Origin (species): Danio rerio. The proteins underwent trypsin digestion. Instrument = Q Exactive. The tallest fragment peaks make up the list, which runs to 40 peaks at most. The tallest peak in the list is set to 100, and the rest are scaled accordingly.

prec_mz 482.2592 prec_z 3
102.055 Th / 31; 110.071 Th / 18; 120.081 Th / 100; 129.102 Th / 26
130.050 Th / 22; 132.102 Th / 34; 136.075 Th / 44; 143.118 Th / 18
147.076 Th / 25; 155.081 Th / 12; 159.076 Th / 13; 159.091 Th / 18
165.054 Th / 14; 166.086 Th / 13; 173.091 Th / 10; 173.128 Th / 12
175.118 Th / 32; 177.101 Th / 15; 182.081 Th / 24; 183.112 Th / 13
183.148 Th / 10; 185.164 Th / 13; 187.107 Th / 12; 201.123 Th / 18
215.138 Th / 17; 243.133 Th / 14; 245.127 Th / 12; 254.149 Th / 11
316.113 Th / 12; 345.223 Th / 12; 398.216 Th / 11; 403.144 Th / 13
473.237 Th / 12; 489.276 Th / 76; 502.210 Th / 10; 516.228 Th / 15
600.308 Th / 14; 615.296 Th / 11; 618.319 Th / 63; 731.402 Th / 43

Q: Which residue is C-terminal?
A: R = arginine.

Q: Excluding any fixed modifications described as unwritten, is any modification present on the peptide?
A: No, none.

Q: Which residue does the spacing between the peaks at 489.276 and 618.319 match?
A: The distance between the peaks is 129.043, which fits the residue mass of glutamate (E), 129.043.

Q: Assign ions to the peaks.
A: Imm-E at 102.055 | a(2) at 173.128 | y(1) at 175.118 | b(2)-18 at 183.112 | b(2) at 201.123 | b(3)-18 at 254.149 | internal AED at 316.113 | y(3) at 345.223 | internal SAED at 403.144 | y(5) at 489.276 | b(5) at 516.228 | y(6)-18 at 600.308 | b(6) at 615.296 | y(6) at 618.319 | y(7) at 731.402

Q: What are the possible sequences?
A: LSAEDVVLEGSGLR (confidence 99%)

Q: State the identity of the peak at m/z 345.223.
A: Assignment for m/z 345.223: y(3), i.e. the last 3 residues (GLR), charge 1+.

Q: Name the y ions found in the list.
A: y1, y3, y5, y6 and y7.

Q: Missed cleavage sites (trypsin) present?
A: Zero missed sites.